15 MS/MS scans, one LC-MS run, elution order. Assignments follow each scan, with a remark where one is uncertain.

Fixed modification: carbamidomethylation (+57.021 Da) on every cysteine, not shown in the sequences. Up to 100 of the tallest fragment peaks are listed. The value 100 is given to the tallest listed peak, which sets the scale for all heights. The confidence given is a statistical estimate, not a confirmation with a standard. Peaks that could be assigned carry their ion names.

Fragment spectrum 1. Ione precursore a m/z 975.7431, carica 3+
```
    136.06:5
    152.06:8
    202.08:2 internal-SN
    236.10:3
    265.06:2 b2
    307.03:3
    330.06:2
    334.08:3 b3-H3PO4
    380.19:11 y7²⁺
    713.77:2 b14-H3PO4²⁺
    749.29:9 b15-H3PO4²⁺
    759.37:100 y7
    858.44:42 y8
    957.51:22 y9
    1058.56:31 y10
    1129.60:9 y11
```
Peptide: S(+79.97)PS(+79.97)PGPNHTSNSSNASNATVVPQNSSAR (0.60) or S(+79.97)PSPGPNHTSNS(+79.97)SNASNATVVPQNSSAR (0.05) or S(+79.97)PSPGPNHTS(+79.97)NSSNASNATVVPQNSSAR (0.05) or S(+79.97)PSPGPNHTSNSS(+79.97)NASNATVVPQNSSAR (0.05) or something unlisted (0.25)
These differ only in where the modification sits.

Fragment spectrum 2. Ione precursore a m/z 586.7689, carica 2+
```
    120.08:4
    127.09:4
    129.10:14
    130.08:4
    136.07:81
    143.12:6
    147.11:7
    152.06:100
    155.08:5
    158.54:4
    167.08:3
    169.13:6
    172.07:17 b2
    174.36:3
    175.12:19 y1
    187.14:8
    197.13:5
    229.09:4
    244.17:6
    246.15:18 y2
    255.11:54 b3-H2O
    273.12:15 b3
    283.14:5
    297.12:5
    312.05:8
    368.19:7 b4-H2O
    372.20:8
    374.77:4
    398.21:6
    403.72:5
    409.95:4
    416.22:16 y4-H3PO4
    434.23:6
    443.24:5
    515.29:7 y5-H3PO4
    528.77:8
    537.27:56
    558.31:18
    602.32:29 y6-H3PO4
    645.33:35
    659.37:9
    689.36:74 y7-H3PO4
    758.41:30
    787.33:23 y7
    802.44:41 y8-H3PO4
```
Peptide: NGTLSSVTS(+79.97)AR (0.50) or NGTLSS(+79.97)VTSAR (0.30) or NGTLSSVT(+79.97)SAR (0.15)
These differ only in where the modification sits.

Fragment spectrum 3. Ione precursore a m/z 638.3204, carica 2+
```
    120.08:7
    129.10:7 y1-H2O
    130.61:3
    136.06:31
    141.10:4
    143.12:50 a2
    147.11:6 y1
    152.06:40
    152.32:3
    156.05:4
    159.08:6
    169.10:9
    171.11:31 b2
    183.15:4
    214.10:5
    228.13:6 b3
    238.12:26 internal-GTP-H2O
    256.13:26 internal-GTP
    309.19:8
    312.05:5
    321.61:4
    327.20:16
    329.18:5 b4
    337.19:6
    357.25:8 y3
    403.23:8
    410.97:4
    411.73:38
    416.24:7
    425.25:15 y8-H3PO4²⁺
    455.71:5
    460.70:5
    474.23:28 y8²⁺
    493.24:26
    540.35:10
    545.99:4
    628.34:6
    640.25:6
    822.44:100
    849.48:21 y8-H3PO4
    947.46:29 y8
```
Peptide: GIGTPPNTT(+79.97)PIK (0.65) or GIGTPPNT(+79.97)TPIK (0.20)
These differ only in where the modification sits.

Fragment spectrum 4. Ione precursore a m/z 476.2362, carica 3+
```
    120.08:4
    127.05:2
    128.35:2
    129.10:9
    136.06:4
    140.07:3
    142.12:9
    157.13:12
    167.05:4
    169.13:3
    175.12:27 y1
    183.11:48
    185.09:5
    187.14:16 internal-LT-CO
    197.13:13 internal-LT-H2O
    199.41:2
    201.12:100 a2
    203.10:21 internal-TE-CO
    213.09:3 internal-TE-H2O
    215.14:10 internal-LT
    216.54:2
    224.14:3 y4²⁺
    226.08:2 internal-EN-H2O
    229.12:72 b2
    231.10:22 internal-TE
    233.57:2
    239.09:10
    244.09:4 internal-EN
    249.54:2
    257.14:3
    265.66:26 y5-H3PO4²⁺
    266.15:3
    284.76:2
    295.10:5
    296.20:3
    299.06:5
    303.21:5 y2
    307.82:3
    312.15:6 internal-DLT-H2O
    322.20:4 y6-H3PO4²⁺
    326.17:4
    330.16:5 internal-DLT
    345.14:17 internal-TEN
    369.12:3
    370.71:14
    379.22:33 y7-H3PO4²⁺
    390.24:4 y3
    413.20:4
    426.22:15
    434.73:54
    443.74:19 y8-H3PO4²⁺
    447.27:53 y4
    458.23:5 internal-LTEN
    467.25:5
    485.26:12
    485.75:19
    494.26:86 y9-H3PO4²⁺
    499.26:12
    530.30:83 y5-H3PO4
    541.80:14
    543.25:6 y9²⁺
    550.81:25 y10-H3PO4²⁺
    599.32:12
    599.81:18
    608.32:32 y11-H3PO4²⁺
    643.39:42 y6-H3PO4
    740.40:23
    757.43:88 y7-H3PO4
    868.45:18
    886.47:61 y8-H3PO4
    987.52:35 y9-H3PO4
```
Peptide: LDLTENLT(+79.97)GSKR (0.99)

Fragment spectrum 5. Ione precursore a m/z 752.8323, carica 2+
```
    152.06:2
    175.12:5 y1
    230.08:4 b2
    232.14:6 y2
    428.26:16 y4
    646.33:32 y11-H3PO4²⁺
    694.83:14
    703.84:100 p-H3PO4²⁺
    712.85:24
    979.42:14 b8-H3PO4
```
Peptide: DNTFFRES(+79.97)PVGR (0.85) or something unlisted (0.15)

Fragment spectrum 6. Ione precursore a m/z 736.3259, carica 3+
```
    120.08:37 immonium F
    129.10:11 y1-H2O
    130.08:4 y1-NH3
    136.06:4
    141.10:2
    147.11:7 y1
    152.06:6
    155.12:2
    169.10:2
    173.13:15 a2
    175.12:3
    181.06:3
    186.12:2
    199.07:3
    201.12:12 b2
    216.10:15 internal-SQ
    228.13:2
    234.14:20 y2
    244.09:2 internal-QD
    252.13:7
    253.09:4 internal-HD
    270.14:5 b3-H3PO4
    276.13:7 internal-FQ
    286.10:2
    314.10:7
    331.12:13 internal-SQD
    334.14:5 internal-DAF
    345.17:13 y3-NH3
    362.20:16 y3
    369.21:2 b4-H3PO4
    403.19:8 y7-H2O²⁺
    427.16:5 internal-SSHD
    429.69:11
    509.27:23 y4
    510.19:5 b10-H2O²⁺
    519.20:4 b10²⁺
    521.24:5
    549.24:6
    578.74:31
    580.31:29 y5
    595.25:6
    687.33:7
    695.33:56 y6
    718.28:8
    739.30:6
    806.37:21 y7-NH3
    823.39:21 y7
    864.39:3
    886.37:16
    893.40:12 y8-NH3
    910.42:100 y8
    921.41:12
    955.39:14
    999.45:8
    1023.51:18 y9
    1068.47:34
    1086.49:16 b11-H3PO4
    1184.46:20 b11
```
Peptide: LSS(+79.97)VSSHDSGFISQDAFQSK (0.45) or LSSVSSHDS(+79.97)GFISQDAFQSK (0.20) or LSSVS(+79.97)SHDSGFISQDAFQSK (0.15) or LSSVSS(+79.97)HDSGFISQDAFQSK (0.15)
These differ only in where the modification sits.

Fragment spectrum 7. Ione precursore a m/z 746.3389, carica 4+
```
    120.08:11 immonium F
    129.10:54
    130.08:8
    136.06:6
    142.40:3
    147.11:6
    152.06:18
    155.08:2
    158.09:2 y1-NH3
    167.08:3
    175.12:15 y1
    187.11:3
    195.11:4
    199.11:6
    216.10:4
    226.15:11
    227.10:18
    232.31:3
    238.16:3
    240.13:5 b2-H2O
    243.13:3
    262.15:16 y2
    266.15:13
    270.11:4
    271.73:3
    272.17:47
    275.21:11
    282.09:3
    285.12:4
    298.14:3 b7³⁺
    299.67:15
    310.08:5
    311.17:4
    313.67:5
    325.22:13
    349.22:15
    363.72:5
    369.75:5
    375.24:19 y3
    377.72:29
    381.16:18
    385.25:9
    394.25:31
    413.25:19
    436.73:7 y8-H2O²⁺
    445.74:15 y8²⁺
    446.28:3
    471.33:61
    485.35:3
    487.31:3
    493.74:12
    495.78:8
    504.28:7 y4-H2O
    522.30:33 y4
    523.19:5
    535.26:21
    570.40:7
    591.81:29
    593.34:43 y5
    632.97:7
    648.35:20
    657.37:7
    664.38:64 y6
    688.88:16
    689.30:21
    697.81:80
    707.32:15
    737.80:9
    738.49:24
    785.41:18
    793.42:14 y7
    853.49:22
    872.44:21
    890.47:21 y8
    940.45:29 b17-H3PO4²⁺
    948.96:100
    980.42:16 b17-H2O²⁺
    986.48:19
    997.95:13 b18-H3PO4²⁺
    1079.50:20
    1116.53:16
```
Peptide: KEKPELS(+79.97)EPS(+79.97)HLNGPSSDPEAAFLSR (0.35) or KEKPELSEPS(+79.97)HLNGPS(+79.97)SDPEAAFLSR (0.15) or KEKPELS(+79.97)EPSHLNGPS(+79.97)SDPEAAFLSR (0.15) or KEKPELSEPSHLNGPS(+79.97)S(+79.97)DPEAAFLSR (0.10) or something unlisted (0.25)
These differ only in where the modification sits.

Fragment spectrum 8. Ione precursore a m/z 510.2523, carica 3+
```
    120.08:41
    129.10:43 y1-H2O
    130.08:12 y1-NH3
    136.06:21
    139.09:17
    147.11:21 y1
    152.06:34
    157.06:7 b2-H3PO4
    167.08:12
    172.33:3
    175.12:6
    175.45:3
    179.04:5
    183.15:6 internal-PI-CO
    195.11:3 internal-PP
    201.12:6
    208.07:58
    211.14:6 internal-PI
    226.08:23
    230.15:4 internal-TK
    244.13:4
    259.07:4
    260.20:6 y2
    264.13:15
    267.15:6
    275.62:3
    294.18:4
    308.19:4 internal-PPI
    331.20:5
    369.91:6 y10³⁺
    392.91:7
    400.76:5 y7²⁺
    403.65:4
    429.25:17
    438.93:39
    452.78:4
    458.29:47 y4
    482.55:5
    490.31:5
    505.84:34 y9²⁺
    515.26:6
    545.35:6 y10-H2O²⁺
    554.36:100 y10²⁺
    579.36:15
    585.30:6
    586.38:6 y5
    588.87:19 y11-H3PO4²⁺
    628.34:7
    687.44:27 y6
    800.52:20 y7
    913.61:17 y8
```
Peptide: S(+79.97)SS(+79.97)PPILTKPTLK (0.55) or SS(+79.97)S(+79.97)PPILTKPTLK (0.40)
These differ only in where the modification sits.

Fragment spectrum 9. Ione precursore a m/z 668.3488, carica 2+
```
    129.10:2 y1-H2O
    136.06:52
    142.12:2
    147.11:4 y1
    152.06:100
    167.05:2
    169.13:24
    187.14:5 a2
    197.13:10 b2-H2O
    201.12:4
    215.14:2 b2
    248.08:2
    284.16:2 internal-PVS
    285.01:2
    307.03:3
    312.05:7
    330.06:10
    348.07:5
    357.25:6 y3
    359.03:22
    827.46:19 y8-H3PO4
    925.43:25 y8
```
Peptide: LTPVSLSNS(+79.97)PIK (0.65) or LTPVSLS(+79.97)NSPIK (0.15) or LTPVS(+79.97)LSNSPIK (0.10)
These differ only in where the modification sits.

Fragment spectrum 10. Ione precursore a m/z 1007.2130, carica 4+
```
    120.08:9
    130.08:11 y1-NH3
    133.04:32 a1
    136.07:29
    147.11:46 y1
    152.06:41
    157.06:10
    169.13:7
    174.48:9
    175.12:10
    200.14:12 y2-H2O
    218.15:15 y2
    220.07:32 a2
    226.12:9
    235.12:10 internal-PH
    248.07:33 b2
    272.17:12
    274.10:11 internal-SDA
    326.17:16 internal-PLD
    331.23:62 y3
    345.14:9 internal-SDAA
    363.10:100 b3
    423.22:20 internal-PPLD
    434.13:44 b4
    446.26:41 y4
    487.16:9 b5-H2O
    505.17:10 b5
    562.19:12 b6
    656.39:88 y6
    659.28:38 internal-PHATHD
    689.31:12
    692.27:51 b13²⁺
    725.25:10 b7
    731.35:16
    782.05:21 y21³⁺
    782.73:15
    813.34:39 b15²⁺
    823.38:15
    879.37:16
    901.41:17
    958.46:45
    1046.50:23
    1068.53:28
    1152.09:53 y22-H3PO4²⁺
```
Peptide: CSDAAGYPHATHDLEGPPLDAYSIQGQHTIS(+79.97)PLDLAK (0.85) or something unlisted (0.15)

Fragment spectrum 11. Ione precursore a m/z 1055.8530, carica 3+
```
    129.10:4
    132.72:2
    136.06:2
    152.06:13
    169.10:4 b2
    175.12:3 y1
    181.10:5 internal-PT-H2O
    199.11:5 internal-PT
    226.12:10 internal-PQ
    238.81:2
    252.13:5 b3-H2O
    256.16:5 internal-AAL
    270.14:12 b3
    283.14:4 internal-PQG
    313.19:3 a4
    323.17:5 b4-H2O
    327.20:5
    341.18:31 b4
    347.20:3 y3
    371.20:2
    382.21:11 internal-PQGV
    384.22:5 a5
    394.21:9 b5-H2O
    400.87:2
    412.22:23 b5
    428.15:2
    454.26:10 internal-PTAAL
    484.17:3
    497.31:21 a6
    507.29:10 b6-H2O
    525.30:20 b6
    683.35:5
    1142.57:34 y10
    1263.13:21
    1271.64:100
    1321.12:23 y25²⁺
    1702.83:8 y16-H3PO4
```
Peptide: APTAALPQGVVMAASPGSLHS(+79.97)PQQLAEEATR (0.65) or APTAALPQGVVMAASPGS(+79.97)LHSPQQLAEEATR (0.15) or APTAALPQGVVMAAS(+79.97)PGSLHSPQQLAEEATR (0.10)
These differ only in where the modification sits.

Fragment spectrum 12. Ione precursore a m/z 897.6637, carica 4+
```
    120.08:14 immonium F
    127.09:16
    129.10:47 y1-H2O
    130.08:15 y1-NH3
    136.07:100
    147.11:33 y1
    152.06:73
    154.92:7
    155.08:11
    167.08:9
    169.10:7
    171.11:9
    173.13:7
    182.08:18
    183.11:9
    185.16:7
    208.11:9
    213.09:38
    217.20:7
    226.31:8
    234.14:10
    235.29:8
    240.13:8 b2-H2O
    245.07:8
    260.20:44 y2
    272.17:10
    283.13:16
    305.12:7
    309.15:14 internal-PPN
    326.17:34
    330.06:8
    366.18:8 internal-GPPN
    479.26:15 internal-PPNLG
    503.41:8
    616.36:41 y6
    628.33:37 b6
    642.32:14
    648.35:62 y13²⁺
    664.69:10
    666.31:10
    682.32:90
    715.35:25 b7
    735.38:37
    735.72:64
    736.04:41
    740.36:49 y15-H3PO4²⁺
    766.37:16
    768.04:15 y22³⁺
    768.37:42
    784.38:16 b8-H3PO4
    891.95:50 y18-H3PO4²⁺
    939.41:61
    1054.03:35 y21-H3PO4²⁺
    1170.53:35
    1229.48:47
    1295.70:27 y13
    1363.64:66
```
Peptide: KEELGASS(+79.97)PSYGPPNLGFVDS(+79.97)PSSGTHLGGLELK (0.75) or KEELGASSPS(+79.97)YGPPNLGFVDS(+79.97)PSSGTHLGGLELK (0.05) or something unlisted (0.20)
These differ only in where the modification sits.

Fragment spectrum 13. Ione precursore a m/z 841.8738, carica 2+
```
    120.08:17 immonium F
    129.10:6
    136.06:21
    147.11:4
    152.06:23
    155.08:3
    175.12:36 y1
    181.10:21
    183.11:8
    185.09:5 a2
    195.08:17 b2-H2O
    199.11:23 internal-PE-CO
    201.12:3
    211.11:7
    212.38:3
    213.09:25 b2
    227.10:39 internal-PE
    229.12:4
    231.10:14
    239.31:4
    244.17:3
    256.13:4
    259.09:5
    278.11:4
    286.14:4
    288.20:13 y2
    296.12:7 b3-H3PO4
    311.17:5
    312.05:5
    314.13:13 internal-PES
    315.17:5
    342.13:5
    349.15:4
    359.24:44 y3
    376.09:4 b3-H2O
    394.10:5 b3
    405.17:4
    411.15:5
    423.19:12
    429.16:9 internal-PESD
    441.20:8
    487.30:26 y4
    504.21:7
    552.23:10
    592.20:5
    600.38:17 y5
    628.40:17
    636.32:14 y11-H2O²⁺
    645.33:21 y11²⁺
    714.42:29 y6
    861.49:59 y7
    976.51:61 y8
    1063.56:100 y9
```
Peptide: (-17.03)-QTT(+79.97)PESDFNLQALR (0.95)

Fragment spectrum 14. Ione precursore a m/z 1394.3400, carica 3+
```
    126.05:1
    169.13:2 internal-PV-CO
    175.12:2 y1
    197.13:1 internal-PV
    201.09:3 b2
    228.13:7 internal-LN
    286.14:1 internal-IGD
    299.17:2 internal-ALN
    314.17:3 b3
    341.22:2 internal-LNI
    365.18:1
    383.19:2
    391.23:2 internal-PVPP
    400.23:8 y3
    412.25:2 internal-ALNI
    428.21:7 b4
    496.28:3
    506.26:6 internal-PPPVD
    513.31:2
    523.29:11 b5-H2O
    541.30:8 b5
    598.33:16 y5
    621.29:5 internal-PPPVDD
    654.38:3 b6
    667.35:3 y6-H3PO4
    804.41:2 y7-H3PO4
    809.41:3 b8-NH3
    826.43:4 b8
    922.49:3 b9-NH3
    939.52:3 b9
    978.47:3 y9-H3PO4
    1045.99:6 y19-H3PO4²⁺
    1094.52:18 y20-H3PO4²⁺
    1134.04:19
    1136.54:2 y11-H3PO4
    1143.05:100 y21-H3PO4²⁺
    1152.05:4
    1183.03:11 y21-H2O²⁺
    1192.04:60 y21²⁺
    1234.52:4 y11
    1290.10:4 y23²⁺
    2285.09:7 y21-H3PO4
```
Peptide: EALNIIGDISTSTVSTPVPPPVDDTWLQSASSHS(+79.97)PTPQR (0.85) or something unlisted (0.15)

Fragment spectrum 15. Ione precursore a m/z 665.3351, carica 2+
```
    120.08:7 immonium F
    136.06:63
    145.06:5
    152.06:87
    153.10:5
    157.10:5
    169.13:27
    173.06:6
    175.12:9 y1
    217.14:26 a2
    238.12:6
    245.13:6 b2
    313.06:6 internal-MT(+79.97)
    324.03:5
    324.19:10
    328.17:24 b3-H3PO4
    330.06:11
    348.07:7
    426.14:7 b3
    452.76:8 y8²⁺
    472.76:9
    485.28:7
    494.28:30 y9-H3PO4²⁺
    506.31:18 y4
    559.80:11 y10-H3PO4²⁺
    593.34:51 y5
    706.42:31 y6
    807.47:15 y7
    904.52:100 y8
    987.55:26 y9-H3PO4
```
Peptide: LMT(+79.97)PTLSFLAR (0.99)

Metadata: The sample under study is from Homo sapiens. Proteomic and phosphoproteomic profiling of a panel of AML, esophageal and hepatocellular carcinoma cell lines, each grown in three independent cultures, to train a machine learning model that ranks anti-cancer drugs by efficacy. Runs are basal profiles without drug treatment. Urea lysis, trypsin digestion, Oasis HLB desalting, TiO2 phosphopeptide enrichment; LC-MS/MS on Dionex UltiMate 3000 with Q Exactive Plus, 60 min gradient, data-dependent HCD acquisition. Experimental condition: material: cancer cell line. The protein sample was treated with trypsin for digestion. Measured on Q Exactive Plus.